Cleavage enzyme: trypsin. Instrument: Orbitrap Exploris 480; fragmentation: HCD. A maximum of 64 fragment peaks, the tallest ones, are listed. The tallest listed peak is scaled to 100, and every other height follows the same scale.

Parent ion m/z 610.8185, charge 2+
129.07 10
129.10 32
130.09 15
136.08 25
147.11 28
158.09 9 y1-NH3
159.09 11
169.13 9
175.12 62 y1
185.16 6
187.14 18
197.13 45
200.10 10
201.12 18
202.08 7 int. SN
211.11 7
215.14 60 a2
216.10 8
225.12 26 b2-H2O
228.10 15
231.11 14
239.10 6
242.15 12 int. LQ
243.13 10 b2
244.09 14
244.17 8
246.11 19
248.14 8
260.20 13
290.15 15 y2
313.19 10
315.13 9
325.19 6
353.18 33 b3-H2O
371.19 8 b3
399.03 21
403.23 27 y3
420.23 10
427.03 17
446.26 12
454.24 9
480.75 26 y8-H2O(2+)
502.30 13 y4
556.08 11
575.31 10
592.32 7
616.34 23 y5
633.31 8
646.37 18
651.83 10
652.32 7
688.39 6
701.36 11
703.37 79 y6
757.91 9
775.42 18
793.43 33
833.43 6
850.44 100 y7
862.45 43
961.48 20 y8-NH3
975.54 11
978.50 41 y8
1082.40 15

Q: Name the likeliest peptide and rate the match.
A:
1. ELQFSNVIDR [very high, 99%]

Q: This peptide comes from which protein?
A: Microtubule-actin cross-linking factor 1 (A0A8R2R6I4), residues 749 to 758; the same sequence is also encoded elsewhere (other genes: 25).

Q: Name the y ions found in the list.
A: y1, y2, y3, y4, y5, y6, y7 and y8.